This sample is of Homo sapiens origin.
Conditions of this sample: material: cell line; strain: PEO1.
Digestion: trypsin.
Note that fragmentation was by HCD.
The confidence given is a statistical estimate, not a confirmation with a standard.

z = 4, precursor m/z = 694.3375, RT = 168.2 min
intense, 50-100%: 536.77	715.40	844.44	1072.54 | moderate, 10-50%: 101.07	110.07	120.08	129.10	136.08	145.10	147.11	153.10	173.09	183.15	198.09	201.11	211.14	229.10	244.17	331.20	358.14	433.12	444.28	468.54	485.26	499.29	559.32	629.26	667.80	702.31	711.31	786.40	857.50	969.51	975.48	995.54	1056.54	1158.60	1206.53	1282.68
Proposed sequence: TAEEMKATESGAQSAPLPMEGVDISPK, very strong, 99%
Modified residues: none
Chemical formula: C116H192N30O44S2
Monoisotopic mass: 2773.3150 Da
Error: +2.1 ppm
Precursor neutral mass: 2773.321 Da
Residues the ladder does not order: T1-A2, E3-A12, P16-L17, G21-D23
Peaks accounted for:
immonium Q	101.07
y1-H2O	129.10
a2	145.10
y1	147.11
b2	173.09
internal PL-CO	183.15
internal PM-CO	201.11
internal PL	211.14
internal PM	229.10
y2	244.17
y3	331.20
internal PME	358.14
y4	444.28
y10++	536.77
internal PMEGVD	629.26
b13++	667.80
b14-H2O++	702.31
b14++	711.31
y7	715.40
y8	844.44
y9	975.48
y10	1072.54
b12	1206.53
y12	1282.68